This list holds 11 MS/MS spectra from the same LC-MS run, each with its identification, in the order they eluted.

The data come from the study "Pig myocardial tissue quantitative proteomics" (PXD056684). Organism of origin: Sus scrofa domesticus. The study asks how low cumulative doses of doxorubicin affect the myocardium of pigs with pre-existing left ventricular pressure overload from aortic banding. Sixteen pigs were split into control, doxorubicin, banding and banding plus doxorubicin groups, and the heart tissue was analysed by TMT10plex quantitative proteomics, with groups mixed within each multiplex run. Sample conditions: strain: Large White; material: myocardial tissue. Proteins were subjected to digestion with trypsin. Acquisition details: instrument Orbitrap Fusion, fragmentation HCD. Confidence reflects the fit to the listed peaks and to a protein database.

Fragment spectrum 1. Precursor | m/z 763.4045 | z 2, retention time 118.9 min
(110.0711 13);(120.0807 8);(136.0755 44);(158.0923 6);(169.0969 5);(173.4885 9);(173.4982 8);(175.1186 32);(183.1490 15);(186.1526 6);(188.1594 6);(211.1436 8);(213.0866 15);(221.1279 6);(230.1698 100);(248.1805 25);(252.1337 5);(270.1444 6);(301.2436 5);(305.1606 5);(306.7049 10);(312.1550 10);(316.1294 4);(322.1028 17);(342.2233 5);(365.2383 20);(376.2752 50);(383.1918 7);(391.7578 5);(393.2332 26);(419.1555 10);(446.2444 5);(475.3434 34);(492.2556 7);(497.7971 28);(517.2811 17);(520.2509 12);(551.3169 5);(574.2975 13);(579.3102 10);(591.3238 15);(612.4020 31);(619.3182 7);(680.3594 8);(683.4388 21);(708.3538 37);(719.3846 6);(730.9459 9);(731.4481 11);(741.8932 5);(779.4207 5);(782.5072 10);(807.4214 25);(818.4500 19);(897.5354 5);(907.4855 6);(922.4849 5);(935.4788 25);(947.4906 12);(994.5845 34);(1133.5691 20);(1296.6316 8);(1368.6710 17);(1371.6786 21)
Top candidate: [+229.1629]-YWEVQPATFR
Match probability: 99%
Intensity explained: 46%
Annotation: 175.1186 -> y_1+, 591.3238 -> y_5+, 719.3846 -> y_6+, 818.4500 -> y_7+, 947.4906 -> y_8+, 1133.5691 -> y_9+, 393.2332 -> b_1+, 579.3102 -> b_2+, 708.3538 -> b_3+, 807.4214 -> b_4+, 935.4788 -> b_5+, 158.0923 -> y_1-NH3+, 305.1606 -> y_2-NH3+, 574.2975 -> y_5-NH3+, 365.2383 -> a_1+, 551.3169 -> a_2+, 680.3594 -> a_3+, 907.4855 -> a_5+, 252.1337 -> internal PAT-H2O, 270.1444 -> internal PAT, 120.0807 -> immonium F, 136.0755 -> immonium Y, 230.1698 -> intact tag

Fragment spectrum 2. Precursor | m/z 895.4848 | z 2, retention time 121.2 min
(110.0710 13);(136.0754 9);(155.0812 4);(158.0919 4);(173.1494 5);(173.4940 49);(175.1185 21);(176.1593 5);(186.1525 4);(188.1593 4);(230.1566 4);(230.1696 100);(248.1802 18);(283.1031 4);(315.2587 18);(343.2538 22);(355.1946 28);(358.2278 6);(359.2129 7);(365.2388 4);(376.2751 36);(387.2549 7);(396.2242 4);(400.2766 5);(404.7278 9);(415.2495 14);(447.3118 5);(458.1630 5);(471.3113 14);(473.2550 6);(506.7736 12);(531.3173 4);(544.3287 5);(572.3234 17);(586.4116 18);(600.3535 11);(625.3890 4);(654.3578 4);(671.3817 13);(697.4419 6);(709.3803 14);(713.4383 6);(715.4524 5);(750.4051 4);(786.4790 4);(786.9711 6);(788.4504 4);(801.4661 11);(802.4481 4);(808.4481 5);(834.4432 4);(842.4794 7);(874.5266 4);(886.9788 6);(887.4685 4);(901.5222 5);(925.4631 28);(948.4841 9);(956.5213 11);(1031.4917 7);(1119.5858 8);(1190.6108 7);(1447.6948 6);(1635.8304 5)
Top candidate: [+229.1629]-LQELENYPGIQTR
Match probability: 99%
Intensity explained: 39%; From protein: Dehydrogenase/reductase SDR family member 6 (BDH2, A0A8D1NLI5); Position in protein: 43-55
Annotation: 175.1185 -> y_1+, 671.3817 -> y_6+, 834.4432 -> y_7+, 948.4841 -> y_8+, 1190.6108 -> y_10+, 343.2538 -> b_1+, 471.3113 -> b_2+, 600.3535 -> b_3+, 713.4383 -> b_4+, 842.4794 -> b_5+, 956.5213 -> b_6+, 1119.5858 -> b_7+, 158.0919 -> y_1-NH3+, 654.3578 -> y_6-NH3+, 315.2587 -> a_1+, 396.2242 -> internal PGIQ, 136.0754 -> immonium Y, 230.1696 -> intact tag

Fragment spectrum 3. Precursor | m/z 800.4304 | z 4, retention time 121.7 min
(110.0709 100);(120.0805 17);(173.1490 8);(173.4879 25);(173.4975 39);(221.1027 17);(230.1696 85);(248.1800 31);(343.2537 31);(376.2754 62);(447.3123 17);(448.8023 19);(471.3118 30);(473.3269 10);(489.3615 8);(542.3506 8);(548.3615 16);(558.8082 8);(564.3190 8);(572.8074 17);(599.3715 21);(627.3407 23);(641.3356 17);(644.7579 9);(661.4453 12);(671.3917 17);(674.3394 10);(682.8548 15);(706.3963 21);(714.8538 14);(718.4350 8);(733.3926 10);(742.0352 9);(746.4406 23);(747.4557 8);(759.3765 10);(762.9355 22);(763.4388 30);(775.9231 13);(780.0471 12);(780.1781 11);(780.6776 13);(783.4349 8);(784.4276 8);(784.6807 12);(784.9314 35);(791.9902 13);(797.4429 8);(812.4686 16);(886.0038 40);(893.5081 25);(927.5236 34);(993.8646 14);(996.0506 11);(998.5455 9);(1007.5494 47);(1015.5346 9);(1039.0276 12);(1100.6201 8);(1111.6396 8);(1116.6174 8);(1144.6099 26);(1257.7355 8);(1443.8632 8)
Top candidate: [+229.1629]-LQQFFNHHM[+15.9949]FVLEQEEYK[+229.1629]K[+229.1629]
Match probability: 99%
Intensity explained: 59%
Annotation: 376.2754 -> y_1+, 448.8023 -> y_3++, 706.3963 -> y_7++, 762.9355 -> y_8++, 812.4686 -> y_9++, 886.0038 -> y_10++, 682.8548 -> y_17++++, 343.2537 -> b_1+, 471.3118 -> b_2+, 599.3715 -> b_3+, 746.4406 -> b_4+, 893.5081 -> b_5+, 1007.5494 -> b_6+, 1144.6099 -> b_7+, 572.8074 -> b_7++, 641.3356 -> b_8++, 714.8538 -> b_9++, 1116.6174 -> a_7+, 784.4276 -> p-CH4SO++++, 110.0709 -> immonium H, 120.0805 -> immonium F, 230.1696 -> intact tag, 763.4388 -> y_8++ isotope, 784.6807 -> p-CH4SO++++ isotope, 784.9314 -> p-CH4SO++++ 2nd isotope

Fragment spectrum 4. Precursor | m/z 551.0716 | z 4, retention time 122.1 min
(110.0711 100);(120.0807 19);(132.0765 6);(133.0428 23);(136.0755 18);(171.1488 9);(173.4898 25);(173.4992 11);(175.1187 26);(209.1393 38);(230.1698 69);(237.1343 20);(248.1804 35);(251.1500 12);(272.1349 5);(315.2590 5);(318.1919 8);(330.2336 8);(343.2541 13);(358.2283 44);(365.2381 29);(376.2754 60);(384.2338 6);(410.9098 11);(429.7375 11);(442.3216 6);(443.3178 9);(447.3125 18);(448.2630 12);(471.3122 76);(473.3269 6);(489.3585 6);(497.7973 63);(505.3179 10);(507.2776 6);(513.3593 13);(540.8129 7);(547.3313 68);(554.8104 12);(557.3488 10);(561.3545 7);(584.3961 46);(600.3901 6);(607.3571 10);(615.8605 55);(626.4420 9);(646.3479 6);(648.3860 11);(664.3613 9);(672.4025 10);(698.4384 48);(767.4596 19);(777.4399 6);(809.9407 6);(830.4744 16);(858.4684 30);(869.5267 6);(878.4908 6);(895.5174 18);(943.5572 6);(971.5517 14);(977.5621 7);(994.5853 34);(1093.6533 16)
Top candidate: [+229.1629]-QLLQANPILESFGNAK[+229.1629]
Match probability: 90%
Intensity explained: 30%
Annotation: 376.2754 -> y_1+, 447.3125 -> y_2+, 561.3545 -> y_3+, 358.2283 -> b_1+, 471.3122 -> b_2+, 584.3961 -> b_3+, 994.5853 -> b_7+, 977.5621 -> b_7-NH3+, 330.2336 -> a_1+, 443.3178 -> a_2+, 120.0807 -> immonium F, 230.1698 -> intact tag

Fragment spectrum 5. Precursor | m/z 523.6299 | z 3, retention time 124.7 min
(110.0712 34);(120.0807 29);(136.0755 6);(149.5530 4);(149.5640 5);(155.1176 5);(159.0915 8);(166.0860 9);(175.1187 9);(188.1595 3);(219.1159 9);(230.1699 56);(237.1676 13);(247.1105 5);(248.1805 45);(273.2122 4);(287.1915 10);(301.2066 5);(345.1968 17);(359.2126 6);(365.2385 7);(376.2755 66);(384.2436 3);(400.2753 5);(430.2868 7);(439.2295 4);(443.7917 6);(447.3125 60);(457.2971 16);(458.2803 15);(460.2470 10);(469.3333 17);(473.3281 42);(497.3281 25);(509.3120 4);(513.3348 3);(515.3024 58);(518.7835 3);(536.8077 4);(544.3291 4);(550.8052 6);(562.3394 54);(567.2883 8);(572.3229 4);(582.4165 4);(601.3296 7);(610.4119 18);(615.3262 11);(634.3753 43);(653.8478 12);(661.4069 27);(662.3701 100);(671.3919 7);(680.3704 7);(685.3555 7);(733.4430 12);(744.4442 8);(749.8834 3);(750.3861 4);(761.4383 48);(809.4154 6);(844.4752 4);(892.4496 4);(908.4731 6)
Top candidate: [+229.1629]-DIGFVM[+15.9949]VDAK[+229.1629]
Match probability: 99%
Intensity explained: 60%
Annotation: 376.2755 -> y_1+, 447.3125 -> y_2+, 562.3394 -> y_3+, 661.4069 -> y_4+, 345.1968 -> b_1+, 458.2803 -> b_2+, 515.3024 -> b_3+, 662.3701 -> b_4+, 761.4383 -> b_5+, 908.4731 -> b_6+, 544.3291 -> y_3-H2O+, 744.4442 -> y_5-CH4SO+, 518.7835 -> y_7-H2O++, 844.4752 -> b_6-CH4SO+, 430.2868 -> a_2+, 634.3753 -> a_4+, 733.4430 -> a_5+, 219.1159 -> internal VM[+15.9949]-CO, 247.1105 -> internal VM[+15.9949], 120.0807 -> immonium F, 230.1699 -> intact tag

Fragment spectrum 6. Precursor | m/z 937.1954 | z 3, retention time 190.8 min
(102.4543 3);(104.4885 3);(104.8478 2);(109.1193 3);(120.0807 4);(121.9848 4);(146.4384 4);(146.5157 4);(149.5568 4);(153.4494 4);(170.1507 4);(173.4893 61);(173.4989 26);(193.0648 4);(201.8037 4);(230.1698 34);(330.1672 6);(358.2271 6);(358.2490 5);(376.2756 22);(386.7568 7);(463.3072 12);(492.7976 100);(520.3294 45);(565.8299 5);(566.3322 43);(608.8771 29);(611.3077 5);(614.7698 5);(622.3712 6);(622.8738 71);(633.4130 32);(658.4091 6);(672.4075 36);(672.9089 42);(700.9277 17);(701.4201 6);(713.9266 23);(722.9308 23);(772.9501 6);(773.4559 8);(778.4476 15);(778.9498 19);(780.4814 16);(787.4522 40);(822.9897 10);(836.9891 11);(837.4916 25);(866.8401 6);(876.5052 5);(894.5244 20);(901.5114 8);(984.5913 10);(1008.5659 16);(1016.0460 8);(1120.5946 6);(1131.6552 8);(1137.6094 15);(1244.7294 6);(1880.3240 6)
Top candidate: [+229.1629]-QK[+229.1629]GPDFLVTEVENGGFLGSK[+229.1629]
Match probability: 99%
Intensity explained: 71%; From protein: Pyruvate kinase (PKM, A0A0B8S031); Position in protein: 187-206
Annotation: 376.2756 -> y_1+, 463.3072 -> y_2+, 520.3294 -> y_3+, 633.4130 -> y_4+, 780.4814 -> y_5+, 894.5244 -> y_7+, 1008.5659 -> y_8+, 1137.6094 -> y_9+, 358.2271 -> b_1+, 358.2490 -> b_2++, 386.7568 -> b_3++, 984.5913 -> b_5+, 492.7976 -> b_5++, 1131.6552 -> b_6+, 566.3322 -> b_6++, 1244.7294 -> b_7+, 622.8738 -> b_7++, 672.4075 -> b_8++, 722.9308 -> b_9++, 787.4522 -> b_10++, 836.9891 -> b_11++, 901.5114 -> b_12++, 876.5052 -> y_7-H2O+, 713.9266 -> b_9-H2O++, 778.4476 -> b_10-H2O++, 330.1672 -> internal VTE, 120.0807 -> immonium F, 230.1698 -> intact tag, 672.9089 -> b_8++ isotope, 778.9498 -> b_10-H2O++ isotope

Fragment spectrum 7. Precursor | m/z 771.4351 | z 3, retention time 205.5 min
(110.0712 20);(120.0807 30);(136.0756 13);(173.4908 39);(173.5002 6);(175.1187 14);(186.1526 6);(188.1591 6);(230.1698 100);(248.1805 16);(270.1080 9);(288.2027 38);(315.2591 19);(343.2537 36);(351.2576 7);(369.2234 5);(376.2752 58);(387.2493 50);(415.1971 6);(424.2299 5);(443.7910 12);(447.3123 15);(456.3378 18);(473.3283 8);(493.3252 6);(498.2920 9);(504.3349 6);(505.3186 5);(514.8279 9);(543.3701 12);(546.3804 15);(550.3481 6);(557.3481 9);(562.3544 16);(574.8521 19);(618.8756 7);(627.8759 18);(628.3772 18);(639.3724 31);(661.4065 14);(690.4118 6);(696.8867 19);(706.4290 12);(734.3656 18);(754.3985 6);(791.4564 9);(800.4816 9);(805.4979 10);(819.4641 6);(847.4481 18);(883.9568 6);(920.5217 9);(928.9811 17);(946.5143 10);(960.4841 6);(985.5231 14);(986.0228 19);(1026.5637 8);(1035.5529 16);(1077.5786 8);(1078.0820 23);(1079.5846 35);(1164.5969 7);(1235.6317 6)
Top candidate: [+229.1629]-LLSYVDDEAFIRDVAK[+229.1629]
Match probability: 99%
Intensity explained: 51%
Annotation: 376.2752 -> y_1+, 447.3123 -> y_2+, 546.3804 -> y_3+, 661.4065 -> y_4+, 574.8521 -> y_8++, 639.3724 -> y_9++, 696.8867 -> y_10++, 754.3985 -> y_11++, 928.9811 -> y_14++, 985.5231 -> y_15++, 343.2537 -> b_1+, 456.3378 -> b_2+, 543.3701 -> b_3+, 706.4290 -> b_4+, 805.4979 -> b_5+, 920.5217 -> b_6+, 1035.5529 -> b_7+, 1164.5969 -> b_8+, 1235.6317 -> b_9+, 883.9568 -> b_13++, 800.4816 -> y_5-NH3+, 315.2591 -> a_1+, 120.0807 -> immonium F, 136.0756 -> immonium Y, 230.1698 -> intact tag, 986.0228 -> y_15++ isotope
Likely also present: [+229.1629]-DQFNLVSFSGEATQWK[+229.1629], charge 3, m/z 772.41; its peaks: 562.3544 -> y_2+, 690.4118 -> y_3+, 734.3656 -> b_4+, 791.4564 -> y_4+, 847.4481 -> b_5+, 946.5143 -> b_6+

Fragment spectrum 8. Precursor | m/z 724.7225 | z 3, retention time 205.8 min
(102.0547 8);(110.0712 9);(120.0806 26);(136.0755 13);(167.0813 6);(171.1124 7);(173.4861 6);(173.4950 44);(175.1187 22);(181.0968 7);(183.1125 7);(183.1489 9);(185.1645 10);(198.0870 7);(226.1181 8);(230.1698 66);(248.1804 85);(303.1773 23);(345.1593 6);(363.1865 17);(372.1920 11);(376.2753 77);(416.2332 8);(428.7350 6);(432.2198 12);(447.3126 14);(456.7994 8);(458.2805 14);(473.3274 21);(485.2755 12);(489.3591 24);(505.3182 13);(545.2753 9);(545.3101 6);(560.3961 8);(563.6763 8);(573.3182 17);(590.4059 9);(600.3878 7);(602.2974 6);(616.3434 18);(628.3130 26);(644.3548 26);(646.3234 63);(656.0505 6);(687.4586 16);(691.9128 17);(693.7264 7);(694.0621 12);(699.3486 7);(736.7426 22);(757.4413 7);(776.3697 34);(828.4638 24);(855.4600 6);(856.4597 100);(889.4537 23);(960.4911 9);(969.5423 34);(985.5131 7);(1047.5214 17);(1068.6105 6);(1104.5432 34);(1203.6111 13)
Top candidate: [+229.1629]-GEETPIIVGSALC[+57.0215]ALEQR
Match probability: 99%
Intensity explained: 46%
Annotation: 175.1187 -> y_1+, 303.1773 -> y_2+, 432.2198 -> y_3+, 616.3434 -> y_5+, 776.3697 -> y_6+, 889.4537 -> y_7+, 960.4911 -> y_8+, 1047.5214 -> y_9+, 1104.5432 -> y_10+, 1203.6111 -> y_11+, 416.2332 -> b_2+, 545.2753 -> b_3+, 646.3234 -> b_4+, 856.4597 -> b_6+, 969.5423 -> b_7+, 1068.6105 -> b_8+, 628.3130 -> b_4-H2O+, 828.4638 -> a_6+, 345.1593 -> internal ALC[+57.0215], 102.0547 -> immonium E, 230.1698 -> intact tag

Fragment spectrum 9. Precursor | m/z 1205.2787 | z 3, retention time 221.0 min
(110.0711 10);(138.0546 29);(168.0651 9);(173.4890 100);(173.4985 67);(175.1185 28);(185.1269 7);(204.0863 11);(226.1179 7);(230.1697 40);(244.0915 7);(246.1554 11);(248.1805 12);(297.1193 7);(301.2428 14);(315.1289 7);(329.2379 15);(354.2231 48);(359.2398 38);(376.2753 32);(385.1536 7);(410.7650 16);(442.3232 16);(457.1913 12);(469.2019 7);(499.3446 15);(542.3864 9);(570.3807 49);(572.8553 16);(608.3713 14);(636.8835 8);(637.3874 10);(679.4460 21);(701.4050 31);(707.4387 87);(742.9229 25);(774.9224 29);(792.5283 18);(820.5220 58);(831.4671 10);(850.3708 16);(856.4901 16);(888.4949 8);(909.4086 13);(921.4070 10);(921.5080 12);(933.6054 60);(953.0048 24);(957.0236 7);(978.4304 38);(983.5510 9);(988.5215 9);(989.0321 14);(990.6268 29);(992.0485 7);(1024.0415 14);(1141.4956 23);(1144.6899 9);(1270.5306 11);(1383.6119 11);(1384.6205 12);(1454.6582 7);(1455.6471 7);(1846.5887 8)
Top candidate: [+229.1629]-VLGAHIIGPGAGEM[+15.9949]INEAALALEYGASC[+57.0215]EDIAR
Match probability: 99%
Intensity explained: 68%
Annotation: 175.1185 -> y_1+, 246.1554 -> y_2+, 359.2398 -> y_3+, 850.3708 -> y_7+, 921.4070 -> y_8+, 978.4304 -> y_9+, 1141.4956 -> y_10+, 1270.5306 -> y_11+, 1383.6119 -> y_12+, 1454.6582 -> y_13+, 329.2379 -> b_1+, 442.3232 -> b_2+, 499.3446 -> b_3+, 570.3807 -> b_4+, 707.4387 -> b_5+, 354.2231 -> b_5++, 820.5220 -> b_6+, 410.7650 -> b_6++, 933.6054 -> b_7+, 990.6268 -> b_8+, 572.8553 -> b_10++, 608.3713 -> b_11++, 636.8835 -> b_12++, 701.4050 -> b_13++, 774.9224 -> b_14++, 831.4671 -> b_15++, 953.0048 -> b_17++, 988.5215 -> b_18++, 1024.0415 -> b_19++, 301.2428 -> a_1+, 542.3864 -> a_4+, 679.4460 -> a_5+, 792.5283 -> a_6+, 185.1269 -> internal AL, 226.1179 -> internal PGA, 244.0915 -> internal NE, 297.1193 -> internal NEA-H2O, 315.1289 -> internal NEA, 110.0711 -> immonium H, 230.1697 -> intact tag, 637.3874 -> b_12++ isotope, 1384.6205 -> y_12+ isotope

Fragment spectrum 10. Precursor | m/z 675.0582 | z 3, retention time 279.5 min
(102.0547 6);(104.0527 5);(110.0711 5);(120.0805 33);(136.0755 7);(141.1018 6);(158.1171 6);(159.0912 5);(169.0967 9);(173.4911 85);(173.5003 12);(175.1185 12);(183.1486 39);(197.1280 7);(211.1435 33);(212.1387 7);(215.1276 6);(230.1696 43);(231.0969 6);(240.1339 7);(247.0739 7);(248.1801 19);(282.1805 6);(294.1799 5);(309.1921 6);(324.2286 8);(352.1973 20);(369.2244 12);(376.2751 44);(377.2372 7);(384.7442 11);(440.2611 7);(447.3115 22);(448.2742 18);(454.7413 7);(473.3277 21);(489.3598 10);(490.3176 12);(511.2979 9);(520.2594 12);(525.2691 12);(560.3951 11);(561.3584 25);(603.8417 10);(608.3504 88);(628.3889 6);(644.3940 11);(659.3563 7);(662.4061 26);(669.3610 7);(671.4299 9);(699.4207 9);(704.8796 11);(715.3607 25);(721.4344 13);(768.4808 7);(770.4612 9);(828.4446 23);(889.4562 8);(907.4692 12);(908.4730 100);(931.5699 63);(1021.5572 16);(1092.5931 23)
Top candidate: [+229.1629]-FALTMDLAPLLPAAPPR
Match probability: 99%
Intensity explained: 57%
Annotation: 175.1185 -> y_1+, 369.2244 -> y_3+, 440.2611 -> y_4+, 511.2979 -> y_5+, 608.3504 -> y_6+, 721.4344 -> y_7+, 931.5699 -> y_9+, 377.2372 -> b_1+, 448.2742 -> b_2+, 561.3584 -> b_3+, 662.4061 -> b_4+, 908.4730 -> b_6+, 1021.5572 -> b_7+, 1092.5931 -> b_8+, 352.1973 -> y_3-NH3+, 644.3940 -> b_4-H2O+, 141.1018 -> internal AP-CO, 169.0967 -> internal AP, 183.1486 -> internal PL-CO, 211.1435 -> internal PL, 240.1339 -> internal PAA, 247.0739 -> internal MD, 282.1805 -> internal LAP, 324.2286 -> internal PLL, 104.0527 -> immonium M, 120.0805 -> immonium F, 230.1696 -> intact tag

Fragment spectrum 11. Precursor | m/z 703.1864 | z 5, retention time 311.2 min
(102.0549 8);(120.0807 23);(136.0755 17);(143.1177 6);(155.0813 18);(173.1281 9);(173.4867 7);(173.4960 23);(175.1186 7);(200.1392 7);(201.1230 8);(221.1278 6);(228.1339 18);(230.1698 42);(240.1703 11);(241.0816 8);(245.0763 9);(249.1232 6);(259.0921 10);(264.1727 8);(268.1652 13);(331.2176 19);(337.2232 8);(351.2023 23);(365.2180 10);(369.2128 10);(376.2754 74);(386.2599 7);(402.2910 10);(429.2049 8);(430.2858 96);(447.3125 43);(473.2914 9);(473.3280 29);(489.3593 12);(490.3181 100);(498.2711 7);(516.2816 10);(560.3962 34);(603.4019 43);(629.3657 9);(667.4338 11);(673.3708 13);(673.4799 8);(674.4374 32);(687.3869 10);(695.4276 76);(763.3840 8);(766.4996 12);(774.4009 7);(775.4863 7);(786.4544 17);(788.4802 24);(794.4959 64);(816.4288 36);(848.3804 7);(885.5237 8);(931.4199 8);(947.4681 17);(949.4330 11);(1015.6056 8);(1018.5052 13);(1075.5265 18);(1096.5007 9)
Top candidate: [+229.1629]-TVPPAVPGITFLSGGQSEEEASINLNAINK[+229.1629]
Match probability: 90%
Intensity explained: 64%
Annotation: 376.2754 -> y_1+, 490.3181 -> y_2+, 603.4019 -> y_3+, 674.4374 -> y_4+, 788.4802 -> y_5+, 1015.6056 -> y_7+, 331.2176 -> b_1+, 430.2858 -> b_2+, 695.4276 -> b_5+, 794.4959 -> b_6+, 473.2914 -> y_2-NH3+, 402.2910 -> a_2+, 667.4338 -> a_5+, 766.4996 -> a_6+, 155.0813 -> internal PG, 173.1281 -> internal LS-CO, 200.1392 -> internal IN-CO, 201.1230 -> internal LS, 221.1278 -> internal TF-CO, 228.1339 -> internal IN, 241.0816 -> internal EE-H2O, 249.1232 -> internal TF, 259.0921 -> internal EE, 268.1652 -> internal PAV, 365.2180 -> internal VPPA, 369.2128 -> internal PGIT, 516.2816 -> internal PGITF, 629.3657 -> internal PGITFL, 102.0549 -> immonium E, 120.0807 -> immonium F, 230.1698 -> intact tag